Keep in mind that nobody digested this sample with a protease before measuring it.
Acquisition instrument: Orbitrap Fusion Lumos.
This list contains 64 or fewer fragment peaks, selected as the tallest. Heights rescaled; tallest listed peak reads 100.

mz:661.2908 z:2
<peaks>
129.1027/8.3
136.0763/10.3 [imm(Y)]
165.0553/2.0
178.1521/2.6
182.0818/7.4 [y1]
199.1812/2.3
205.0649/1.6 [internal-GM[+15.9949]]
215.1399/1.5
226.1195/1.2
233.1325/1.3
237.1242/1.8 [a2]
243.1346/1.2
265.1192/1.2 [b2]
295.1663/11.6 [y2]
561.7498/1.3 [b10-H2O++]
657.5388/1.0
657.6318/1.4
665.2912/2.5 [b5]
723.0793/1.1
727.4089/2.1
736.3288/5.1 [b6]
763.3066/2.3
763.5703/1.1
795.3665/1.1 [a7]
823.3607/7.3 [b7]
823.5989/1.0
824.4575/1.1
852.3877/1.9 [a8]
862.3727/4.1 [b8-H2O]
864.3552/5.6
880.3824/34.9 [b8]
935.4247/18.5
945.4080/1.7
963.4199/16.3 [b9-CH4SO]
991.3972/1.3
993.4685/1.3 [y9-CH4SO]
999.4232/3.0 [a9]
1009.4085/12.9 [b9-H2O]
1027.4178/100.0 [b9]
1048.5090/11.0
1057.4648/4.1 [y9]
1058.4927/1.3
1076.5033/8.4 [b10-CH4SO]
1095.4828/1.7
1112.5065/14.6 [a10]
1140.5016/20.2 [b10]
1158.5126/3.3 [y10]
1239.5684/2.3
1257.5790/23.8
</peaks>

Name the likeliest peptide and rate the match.
YTERDASGM[+15.9949]LY
Confidence in the match: very strong

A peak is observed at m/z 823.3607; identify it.
Assignment for m/z 823.3607: b7, i.e. the first 7 residues (YTERDAS), charge 1+.